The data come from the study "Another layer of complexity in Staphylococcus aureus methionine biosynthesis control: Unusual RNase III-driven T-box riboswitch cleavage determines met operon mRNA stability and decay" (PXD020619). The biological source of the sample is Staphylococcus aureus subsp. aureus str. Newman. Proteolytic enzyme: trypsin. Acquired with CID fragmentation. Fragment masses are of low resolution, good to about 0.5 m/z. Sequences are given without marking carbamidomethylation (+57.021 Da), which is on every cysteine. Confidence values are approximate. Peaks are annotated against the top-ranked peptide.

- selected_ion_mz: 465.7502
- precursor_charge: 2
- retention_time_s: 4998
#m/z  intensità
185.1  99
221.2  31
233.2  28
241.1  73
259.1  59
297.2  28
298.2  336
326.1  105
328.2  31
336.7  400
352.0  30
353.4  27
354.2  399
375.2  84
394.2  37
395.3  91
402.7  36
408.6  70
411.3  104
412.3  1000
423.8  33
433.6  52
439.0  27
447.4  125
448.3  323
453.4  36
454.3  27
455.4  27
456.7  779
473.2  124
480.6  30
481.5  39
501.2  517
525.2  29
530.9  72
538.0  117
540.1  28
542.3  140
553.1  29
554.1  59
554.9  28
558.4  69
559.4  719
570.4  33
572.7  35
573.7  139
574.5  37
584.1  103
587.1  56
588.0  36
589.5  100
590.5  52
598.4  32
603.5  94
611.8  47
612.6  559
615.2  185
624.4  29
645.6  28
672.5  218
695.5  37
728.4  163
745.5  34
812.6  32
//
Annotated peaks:
y1 +R(+10) 185.1
y2 +L 298.2
y3 +N 412.3
y4 +F 559.4
y5 +L 672.5
y5++ 336.7
b2 +EE 259.1
y3-NH3 395.3
y4-NH3 542.3
b2-H2O 241.1
b3-H2O 354.2
b4-H2O 501.2
b5-H2O 615.2
b6-H2O 728.4
prec-H2O++ 456.7
Best candidate: EELFNLR(+10), 0.99
Monoisotopic mass: 929.4846 Da | Share of listed intensity explained: 61% | Backbone bonds with an ion: 5 of 6 | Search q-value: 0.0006 | Source protein: Large ribosomal subunit protein uL29 (rpmC, P66172)